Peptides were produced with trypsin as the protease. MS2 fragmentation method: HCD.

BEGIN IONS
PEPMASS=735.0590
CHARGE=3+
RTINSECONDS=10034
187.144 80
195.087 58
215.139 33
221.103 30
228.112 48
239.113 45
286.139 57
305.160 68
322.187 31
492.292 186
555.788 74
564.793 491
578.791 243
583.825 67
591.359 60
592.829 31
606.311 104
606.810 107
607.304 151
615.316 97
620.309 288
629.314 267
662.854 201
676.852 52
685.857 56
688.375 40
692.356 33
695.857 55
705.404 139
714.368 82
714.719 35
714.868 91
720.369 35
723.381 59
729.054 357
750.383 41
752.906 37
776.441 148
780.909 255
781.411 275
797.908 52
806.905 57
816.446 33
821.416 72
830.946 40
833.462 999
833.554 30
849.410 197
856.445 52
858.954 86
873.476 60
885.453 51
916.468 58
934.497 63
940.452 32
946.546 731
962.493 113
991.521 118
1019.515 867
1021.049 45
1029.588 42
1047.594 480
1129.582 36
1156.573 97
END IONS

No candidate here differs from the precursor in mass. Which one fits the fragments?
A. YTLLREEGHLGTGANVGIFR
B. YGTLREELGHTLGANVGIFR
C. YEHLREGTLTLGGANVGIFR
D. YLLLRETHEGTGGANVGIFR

The answer is B.

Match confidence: 99%
Peak labels: 187.144 -> int. TL-CO | 195.087 -> int. GH | 215.139 -> int. TL | 221.103 -> int. HT-H2O | 239.113 -> int. HT | 305.160 -> y2-NH3 | 322.187 -> y2 | 492.292 -> y4 | 578.791 -> b10++ | 583.825 -> y11-H2O++ | 591.359 -> y5 | 592.829 -> y11++ | 620.309 -> b11-H2O++ | 629.314 -> b11++ | 676.852 -> b12-H2O++ | 685.857 -> b12++ | 688.375 -> y6-NH3 | 705.404 -> y6 | 714.368 -> b13++ | 714.868 -> b13++ M+1 | 720.369 -> b6 | 729.054 -> precursor-H2O+++ | 776.441 -> y7 | 797.908 -> b15-H2O++ | 806.905 -> b15++ | 821.416 -> a7 | 833.462 -> y8 | 849.410 -> b7 | 856.445 -> b16++ | 934.497 -> a8 | 946.546 -> y9 | 962.493 -> b8 | 991.521 -> a9 | 1019.515 -> b9 | 1029.588 -> y10-H2O | 1047.594 -> y10 | 1156.573 -> b10